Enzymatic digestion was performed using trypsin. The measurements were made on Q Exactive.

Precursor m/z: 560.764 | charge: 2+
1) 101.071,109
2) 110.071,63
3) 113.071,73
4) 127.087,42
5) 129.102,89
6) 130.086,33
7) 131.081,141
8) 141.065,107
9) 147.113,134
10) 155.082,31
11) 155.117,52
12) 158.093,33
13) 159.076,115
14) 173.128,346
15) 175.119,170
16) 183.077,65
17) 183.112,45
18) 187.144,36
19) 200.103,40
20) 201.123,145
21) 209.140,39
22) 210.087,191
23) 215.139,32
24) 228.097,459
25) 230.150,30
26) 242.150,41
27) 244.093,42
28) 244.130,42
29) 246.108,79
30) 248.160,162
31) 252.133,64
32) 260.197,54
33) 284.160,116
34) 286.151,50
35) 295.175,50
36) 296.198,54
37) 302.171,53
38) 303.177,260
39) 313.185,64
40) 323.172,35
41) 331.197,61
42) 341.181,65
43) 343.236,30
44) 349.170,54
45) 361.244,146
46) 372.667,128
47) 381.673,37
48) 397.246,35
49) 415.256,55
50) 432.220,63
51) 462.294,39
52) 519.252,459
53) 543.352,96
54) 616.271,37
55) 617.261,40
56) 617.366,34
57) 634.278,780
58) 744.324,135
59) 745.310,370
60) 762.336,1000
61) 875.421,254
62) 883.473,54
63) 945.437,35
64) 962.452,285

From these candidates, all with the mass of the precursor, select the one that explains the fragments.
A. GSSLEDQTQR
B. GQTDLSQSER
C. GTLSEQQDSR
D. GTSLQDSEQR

Pick D, GTSLQDSEQR.

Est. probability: 99%
Labelled peaks:
  101.07 immonium Q
  131.08 a2
  141.07 b2-H2O
  158.09 y1-NH3
  159.08 b2
  173.13 internal SL-CO
  175.12 y1
  183.11 internal SL-H2O
  201.12 internal SL
  228.10 b3-H2O
  242.15 internal LQ
  244.09 internal QD
  246.11 b3
  284.16 internal TSL-H2O
  286.15 y2-NH3
  302.17 internal TSL
  303.18 y2
  341.18 b4-H2O
  372.67 y6-H2O^2
  381.67 y6^2
  432.22 y3
  519.25 y4
  616.27 y5-H2O
  634.28 y5
  744.32 y6-H2O
  745.31 y6-NH3
  762.34 y6
  875.42 y7
  962.45 y8